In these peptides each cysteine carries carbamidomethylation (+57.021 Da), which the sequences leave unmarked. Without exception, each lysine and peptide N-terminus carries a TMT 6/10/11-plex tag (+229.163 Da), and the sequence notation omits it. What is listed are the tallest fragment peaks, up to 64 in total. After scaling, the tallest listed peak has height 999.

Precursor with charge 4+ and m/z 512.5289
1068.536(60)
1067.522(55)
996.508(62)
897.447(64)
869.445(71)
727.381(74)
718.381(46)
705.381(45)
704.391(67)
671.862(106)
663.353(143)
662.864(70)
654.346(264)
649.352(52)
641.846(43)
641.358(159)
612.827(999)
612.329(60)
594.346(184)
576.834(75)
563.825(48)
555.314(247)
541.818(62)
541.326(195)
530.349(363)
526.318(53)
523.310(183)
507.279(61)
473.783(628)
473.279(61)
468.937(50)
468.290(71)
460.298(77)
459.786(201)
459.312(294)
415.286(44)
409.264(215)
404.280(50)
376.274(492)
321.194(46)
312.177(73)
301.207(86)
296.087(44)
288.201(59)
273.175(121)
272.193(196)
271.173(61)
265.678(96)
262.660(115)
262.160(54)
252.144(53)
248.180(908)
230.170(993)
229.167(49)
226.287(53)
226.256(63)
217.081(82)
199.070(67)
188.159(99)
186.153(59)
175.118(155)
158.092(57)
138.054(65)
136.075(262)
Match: KTEEYDTQAM(ox)K
Estimated confidence: 99%
Elemental formula: C80[13C]12H150N17[15N]3O29S
Calculated mass: 2046.0912 Da
Mass error: -2.3 ppm
Share of listed intensity explained: 55%
Taxon: Homo sapiens
Measured neutral mass: 2046.086 Da
What each peak is:
136.075 → imm. Y
230.170 → intact tag
262.160 → y2^2
376.274 → y1
409.264 → b3^2
459.312 → y2-64
473.783 → b4^2
523.310 → y2
530.349 → y3-64
555.314 → b5^2
594.346 → y3
612.827 → b6^2
654.346 → b7-18^2
663.353 → b7^2
704.391 → y4-18
705.381 → y4-17
718.381 → b8-18^2
727.381 → b8^2

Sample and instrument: Species: Homo sapiens. Sample details: strain: SaOS-2; material: osteosarcoma cells; tmt mix: MST4 overexpression and empty vector control, three replicates each. Peptides were produced with trypsin as the protease. Acquired on Orbitrap Fusion with HCD.